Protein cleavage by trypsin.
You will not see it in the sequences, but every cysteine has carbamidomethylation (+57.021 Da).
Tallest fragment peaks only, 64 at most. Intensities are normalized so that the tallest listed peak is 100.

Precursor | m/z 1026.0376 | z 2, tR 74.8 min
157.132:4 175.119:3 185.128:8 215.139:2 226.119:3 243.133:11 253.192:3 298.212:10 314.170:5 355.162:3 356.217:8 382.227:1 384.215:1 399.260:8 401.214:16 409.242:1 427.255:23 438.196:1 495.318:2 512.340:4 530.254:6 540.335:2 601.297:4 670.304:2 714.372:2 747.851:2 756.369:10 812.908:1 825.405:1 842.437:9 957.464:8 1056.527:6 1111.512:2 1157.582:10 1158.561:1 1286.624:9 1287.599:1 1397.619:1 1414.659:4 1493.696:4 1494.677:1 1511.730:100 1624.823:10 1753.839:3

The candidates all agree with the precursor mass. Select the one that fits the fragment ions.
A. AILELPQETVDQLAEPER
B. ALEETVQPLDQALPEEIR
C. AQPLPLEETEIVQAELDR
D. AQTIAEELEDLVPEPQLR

A - AILELPQETVDQLAEPER.

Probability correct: 99%
Assigned peaks:
1511.730: y13
427.255: b4
401.214: y3
243.133: LE internal
1624.823: y14
1157.582: y10
756.369: y13^2
298.212: b3
842.437: y7
1286.624: y11
957.464: y8
185.128: b2
399.260: a4
356.217: ILE internal
1056.527: y9
530.254: y4
314.170: LAE internal
1414.659: y12
157.132: a2
601.297: y5
512.340: a5
1493.696: y13-H2O
355.162: PQE internal
175.119: y1
1753.839: y15
226.119: PQ internal
540.335: b5
747.851: y13-NH3^2
215.139: LE-CO internal
714.372: y6
670.304: PQETVD internal
812.908: y14^2
1494.677: y13-NH3
409.242: b4-H2O
825.405: y7-NH3